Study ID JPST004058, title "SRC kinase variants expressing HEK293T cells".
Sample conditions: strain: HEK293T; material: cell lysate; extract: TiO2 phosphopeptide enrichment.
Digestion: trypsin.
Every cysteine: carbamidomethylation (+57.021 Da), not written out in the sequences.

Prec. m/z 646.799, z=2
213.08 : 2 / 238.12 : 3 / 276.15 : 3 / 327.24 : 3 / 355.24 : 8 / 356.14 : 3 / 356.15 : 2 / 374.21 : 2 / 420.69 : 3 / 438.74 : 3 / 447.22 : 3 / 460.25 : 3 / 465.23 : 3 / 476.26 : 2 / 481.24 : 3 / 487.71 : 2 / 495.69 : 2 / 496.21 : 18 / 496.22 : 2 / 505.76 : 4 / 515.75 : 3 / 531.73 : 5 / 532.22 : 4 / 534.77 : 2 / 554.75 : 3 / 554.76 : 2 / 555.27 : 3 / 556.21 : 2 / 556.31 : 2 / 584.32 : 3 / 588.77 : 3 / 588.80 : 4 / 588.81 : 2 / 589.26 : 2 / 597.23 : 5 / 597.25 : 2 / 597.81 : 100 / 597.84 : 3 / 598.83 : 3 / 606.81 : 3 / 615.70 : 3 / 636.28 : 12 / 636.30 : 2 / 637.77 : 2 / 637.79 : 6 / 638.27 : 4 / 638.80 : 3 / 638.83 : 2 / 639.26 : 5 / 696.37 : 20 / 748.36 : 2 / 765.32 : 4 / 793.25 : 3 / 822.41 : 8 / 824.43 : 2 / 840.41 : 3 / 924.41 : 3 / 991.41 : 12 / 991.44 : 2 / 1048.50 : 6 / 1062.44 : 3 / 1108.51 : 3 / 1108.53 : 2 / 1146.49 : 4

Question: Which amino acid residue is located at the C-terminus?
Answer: Residue: lysine (K).

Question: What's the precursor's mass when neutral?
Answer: Result 1291.583 Da; calc: (m/z − 1.00728) × 2.

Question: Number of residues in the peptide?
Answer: The peptide has 11 residues.

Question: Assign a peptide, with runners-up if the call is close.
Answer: RVVPEDGS[Phospho]PEK
ID confidence: 0.98
Competing matches: -

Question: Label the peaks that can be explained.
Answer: 276.15 is y2, 355.24 is b3, 420.69 is y8-H3PO4++, 597.23 is y5, 597.81 is parent-H3PO4++, 637.79 is parent-H2O++, 638.27 is parent-NH3++, 696.37 is b6, 822.41 is b8-H3PO4, 1048.50 is b10-H3PO4, 1146.49 is b10

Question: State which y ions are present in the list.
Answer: y2 and y5.

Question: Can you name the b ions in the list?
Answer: b3, b6 and b10.

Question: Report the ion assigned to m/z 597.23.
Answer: The ion at m/z 597.23 is y5, corresponding to the last 5 residues (GSPEK), charge 1+.

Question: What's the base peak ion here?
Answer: m/z: 597.81 | Ion: parent-H3PO4++ | Description: the whole peptide after loss of phosphoric acid